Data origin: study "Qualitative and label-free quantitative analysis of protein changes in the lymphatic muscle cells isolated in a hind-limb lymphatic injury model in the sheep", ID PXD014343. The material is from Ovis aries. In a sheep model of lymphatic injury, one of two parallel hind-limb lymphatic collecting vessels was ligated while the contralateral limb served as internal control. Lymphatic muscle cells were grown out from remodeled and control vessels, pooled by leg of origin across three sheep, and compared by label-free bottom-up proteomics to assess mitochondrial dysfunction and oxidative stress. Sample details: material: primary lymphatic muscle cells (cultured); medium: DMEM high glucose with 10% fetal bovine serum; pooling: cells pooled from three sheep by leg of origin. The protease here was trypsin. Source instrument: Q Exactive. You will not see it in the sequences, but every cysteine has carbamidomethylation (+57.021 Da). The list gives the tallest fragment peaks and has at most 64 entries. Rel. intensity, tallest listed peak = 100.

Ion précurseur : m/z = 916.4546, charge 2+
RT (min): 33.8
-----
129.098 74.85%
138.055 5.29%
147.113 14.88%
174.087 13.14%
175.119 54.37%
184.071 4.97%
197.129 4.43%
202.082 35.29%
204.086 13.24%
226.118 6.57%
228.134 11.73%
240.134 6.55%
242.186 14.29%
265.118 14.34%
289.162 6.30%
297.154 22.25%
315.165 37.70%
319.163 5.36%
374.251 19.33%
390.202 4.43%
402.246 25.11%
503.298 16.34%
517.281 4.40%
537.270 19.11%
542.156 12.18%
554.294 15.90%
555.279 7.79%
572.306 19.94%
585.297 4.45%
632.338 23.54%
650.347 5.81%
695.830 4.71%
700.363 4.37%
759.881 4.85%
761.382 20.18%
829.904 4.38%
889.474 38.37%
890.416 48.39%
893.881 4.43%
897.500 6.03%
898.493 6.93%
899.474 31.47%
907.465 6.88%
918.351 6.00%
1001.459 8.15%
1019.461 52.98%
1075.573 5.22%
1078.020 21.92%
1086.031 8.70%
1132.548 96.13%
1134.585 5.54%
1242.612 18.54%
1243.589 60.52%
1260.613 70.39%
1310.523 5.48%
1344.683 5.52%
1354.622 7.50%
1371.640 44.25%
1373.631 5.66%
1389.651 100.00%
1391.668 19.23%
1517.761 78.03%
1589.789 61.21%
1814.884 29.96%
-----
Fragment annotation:
175.119	y1
374.251	y3
503.298	y4
632.338	y5
761.382	y6
890.416	y7
1019.461	y8
1132.548	y9
1260.613	y10
1389.651	y11
1517.761	y12
202.082	b2
315.165	b3
572.306	b5
700.363	b6
1001.459	y8-H2O
1242.612	y10-H2O
1243.589	y10-NH3
1371.640	y11-H2O
184.071	b2-H2O
297.154	b3-H2O
554.294	b5-H2O
555.279	b5-NH3
174.087	a2
242.186	internal LK
Match: NSLKEQLEEEEEAKR (99%)
Modifications: none | Explained intensity: 63% | Cleavages seen: 12 of 14 | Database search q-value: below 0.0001